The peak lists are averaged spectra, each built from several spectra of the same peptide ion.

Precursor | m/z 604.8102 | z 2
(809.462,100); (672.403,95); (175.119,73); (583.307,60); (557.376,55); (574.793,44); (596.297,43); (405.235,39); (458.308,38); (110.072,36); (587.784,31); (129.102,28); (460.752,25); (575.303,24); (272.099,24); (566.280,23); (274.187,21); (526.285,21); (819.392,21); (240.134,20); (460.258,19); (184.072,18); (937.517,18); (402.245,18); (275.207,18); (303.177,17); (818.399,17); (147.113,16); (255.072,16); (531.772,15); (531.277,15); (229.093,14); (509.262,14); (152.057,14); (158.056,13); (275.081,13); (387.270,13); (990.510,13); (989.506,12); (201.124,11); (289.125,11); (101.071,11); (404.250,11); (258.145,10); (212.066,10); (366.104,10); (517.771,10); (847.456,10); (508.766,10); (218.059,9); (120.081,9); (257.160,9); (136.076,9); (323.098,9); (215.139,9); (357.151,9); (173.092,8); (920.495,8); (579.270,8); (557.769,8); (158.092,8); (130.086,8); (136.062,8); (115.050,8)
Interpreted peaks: y1 +R at 175.119 | y2 +V at 274.187 | y3 +I at 387.270 | y4 +A at 458.308 | y5 +V at 557.376 | y6 +D at 672.403 | y7 +H at 809.462 | y7++ at 405.235 | y8 +Q at 937.517 | y9++ +N at 526.285 | b1 +(carb)-N at 158.056 | b2 +N at 272.099 | y1-NH3 at 158.092 | y2-NH3 at 257.160 | y8-NH3 at 920.495 | y8-H2O++ at 460.258 | y8-NH3++ at 460.752 | b2-NH3 at 255.072 | p-NH3++ at 596.297 | imm Q at 101.071 | imm H at 110.072
Suggested sequence: (carb)-NNQHDVAIVR - firm
Modifications: carbamylation on the N-terminus
Organism: Escherichia coli

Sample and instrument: The biological source of the sample is Escherichia coli. Which fragmentation method? HCD.